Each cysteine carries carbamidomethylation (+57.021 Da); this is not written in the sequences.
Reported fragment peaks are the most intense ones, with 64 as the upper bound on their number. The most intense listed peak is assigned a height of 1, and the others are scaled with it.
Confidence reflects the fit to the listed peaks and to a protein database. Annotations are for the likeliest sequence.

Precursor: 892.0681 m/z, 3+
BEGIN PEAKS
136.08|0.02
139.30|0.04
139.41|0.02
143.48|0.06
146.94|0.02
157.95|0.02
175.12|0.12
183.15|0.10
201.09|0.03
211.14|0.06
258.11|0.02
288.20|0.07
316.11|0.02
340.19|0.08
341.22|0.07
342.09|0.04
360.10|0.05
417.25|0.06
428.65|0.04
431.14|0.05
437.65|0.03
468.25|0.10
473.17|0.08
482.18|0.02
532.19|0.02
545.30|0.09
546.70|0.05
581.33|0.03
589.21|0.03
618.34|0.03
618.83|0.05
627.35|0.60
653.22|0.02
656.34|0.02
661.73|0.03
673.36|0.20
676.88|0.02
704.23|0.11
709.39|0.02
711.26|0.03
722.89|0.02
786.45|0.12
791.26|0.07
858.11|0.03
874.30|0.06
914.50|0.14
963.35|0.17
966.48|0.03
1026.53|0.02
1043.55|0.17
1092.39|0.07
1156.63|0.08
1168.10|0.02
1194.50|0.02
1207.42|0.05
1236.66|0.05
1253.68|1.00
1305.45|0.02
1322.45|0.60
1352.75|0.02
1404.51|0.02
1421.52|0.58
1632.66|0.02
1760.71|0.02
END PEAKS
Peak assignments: 175.12 y1+ | 288.20 y2+ | 417.25 y3+ | 545.30 y4+ | 673.36 y5+ | 786.45 y6+ | 914.50 y7+ | 1043.55 y8+ | 1156.63 y9+ | 1253.68 y10+ | 627.35 y10++ | 1352.75 y11+ | 676.88 y11++ | 589.21 b5+ | 704.23 b6+ | 791.26 b7+ | 963.35 b9+ | 1092.39 b10+ | 1207.42 b11+ | 1322.45 b12+ | 1421.52 b13+ | 656.34 y5-NH3+ | 1236.66 y10-NH3+ | 618.34 y10-H2O++ | 618.83 y10-NH3++ | 316.11 b2-H2O+ | 874.30 b8-H2O+ | 183.15 int. PL-CO | 201.09 int. AE | 211.14 int. PL | 258.11 int. EQ | 340.19 int. PLE | 342.09 int. EDD-H2O | 360.10 int. EDD | 431.14 int. AEDD | 468.25 int. PLEQ | 581.33 int. PLEQI | 709.39 int. PLEQIQ
Proposed sequence: M(+15.99)WS(-18.01)GEDSTAEDDVPLEQIQQEIR (prob. 0.35) or M(+15.99)WSGE(-18.01)DSTAEDDVPLEQIQQEIR (prob. 0.20) or M(+15.99)WSGED(-18.01)STAEDDVPLEQIQQEIR (prob. 0.15) or M(+15.99)WSGEDS(-18.01)TAEDDVPLEQIQQEIR (prob. 0.05) or none of these (prob. 0.25)
Observed mass: 2673.182 Da

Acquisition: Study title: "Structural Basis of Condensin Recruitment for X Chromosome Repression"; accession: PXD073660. The biological material was derived from Caenorhabditis elegans. Experimental condition: treatment: BS3 cross-linking; dose: 0.5 mM BS3; extract: in-gel trypsin digest of cross-linked bands. The peptides come from proteins digested with trypsin. Spectrometer: Orbitrap Ascend.